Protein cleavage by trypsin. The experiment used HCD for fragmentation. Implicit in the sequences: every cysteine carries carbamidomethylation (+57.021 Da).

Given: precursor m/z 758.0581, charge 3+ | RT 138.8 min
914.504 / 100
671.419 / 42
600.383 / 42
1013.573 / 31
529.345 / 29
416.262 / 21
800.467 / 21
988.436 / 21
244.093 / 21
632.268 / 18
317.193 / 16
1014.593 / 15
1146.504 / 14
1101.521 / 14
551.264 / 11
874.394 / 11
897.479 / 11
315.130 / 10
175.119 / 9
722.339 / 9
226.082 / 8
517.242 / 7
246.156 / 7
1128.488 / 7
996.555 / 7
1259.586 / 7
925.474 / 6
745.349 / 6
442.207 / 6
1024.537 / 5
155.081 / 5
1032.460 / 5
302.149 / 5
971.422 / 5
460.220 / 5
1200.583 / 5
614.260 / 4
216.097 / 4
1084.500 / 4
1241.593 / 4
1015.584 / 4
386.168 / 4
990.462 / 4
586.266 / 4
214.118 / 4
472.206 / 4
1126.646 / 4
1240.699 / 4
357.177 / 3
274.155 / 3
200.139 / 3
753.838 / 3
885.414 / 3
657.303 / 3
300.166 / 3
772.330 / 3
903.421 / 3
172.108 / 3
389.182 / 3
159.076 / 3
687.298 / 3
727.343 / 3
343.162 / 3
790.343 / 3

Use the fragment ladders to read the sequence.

The precursor m/z of 758.0581 at charge 3+ translates to a neutral mass of 2271.152 Da.

The y series goes from the C-terminus, and its starting value is water plus a proton (19.018):
y1 175.119: +156.101 = R
y2 246.156: +71.037 = A
y3 317.193: +71.037 = A
y4 416.262: +99.069 = V
y5 529.345: +113.083 = L/I
y6 600.383: +71.038 = A
y7 671.419: +71.036 = A
y8 800.467: +129.048 = E
y9 914.504: +114.037 = N
y10 1013.573: +99.069 = V
y12 1240.699: +227.126 = a mass that would fit A + R, or L/I + N, or Q + V
Spacing between the final y ion and MH+: 1031.46 = an unread stretch

b ions in order from the N-terminus, measured from a proton (1.007):
b2 159.076: +158.069 = a mass that would fit A + S, or G + T
b? 460.220: +301.144 = an unread stretch
b? 790.343: +330.123 = an unread stretch
b? 903.421: +113.078 = L/I
b? 1032.460: +129.039 = E
b? 1146.504: +114.044 = N
b? 1259.586: +113.082 = L/I

Putting the steps together: [gap 158.069][gap 301.144][gap 330.123]LENLVNEAALVAAR. This is not a full sequence. Read L as L or I.

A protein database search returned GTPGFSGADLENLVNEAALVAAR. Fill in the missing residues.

- GT: calculated 158.069, observed 158.069
- PGF: calculated 301.143, observed 301.144
- SGAD: calculated 330.118, observed 330.123
The peptide's calculated mass is 2271.150 Da.

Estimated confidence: 99%
Marked peaks: 175.119: y1 +R | 246.156: y2 +A | 317.193: y3 +A | 416.262: y4 +V | 529.345: y5 +L | 600.383: y6 +A | 671.419: y7 +A | 800.467: y8 +E | 914.504: y9 +N | 1013.573: y10 +V | 1240.699: y12 +NL | 159.076: b2 +GT | 460.220: b5 +PGF | 790.343: b9 | 903.421: b10 +L | 1032.460: b11 +E | 1146.504: b12 +N | 1259.586: b13 +L | 300.166: y3-17 | 897.479: y9-17 | 996.555: y10-17 | 442.207: b5-18 | 586.266: b7-18 | 657.303: b8-18 | 772.330: b9-18 | 885.414: b10-18 | 1128.488: b12-18 | 155.081: PG internal | 214.118: VN internal | 216.097: SGA internal | 226.082: EN-18 internal | 244.093: EN internal | 302.149: PGF internal | 315.130: NEA internal | 343.162: VNE internal | 357.177: LEN internal | 386.168: NEAA internal | 389.182: PGFS internal | 472.206: DLEN internal | 517.242: PGFSGA internal